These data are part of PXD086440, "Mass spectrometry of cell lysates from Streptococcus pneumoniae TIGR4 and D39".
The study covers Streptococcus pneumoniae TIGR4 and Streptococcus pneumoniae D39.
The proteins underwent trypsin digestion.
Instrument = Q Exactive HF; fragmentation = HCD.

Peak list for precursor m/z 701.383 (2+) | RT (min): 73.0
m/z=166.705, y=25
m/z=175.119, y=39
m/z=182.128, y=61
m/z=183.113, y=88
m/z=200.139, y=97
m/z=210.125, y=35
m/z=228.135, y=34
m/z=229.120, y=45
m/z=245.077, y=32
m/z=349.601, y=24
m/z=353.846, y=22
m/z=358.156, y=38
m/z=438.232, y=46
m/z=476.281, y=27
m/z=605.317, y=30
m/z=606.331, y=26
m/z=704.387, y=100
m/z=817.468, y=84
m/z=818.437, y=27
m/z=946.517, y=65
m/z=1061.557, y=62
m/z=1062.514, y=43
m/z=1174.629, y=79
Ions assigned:
ion	m/z
y1	175.119
a2	200.139
b2-H2O	210.125
b2	228.135
internal LD	229.120
internal DE	245.077
b4-H2O	438.232
y4	476.281
y5	605.317
y6	704.387
y7	817.468
y8	946.517
y9	1061.557
y10	1174.629
Interpretation: QVLDEIVETSLR (0.99)
Elemental formula: C60H104N16O22
Monoisotopic mass: 1400.7511 Da
Share of listed intensity explained: 69%
Bonds covered: 8 of 11
Protein: Phosphate import ATP-binding protein PstB 2 (pstB2, Q97Q34)
Protein positions: 134-145
Taxon: Streptococcus pneumoniae
Order taken from the database: Q1-V2, T9-L11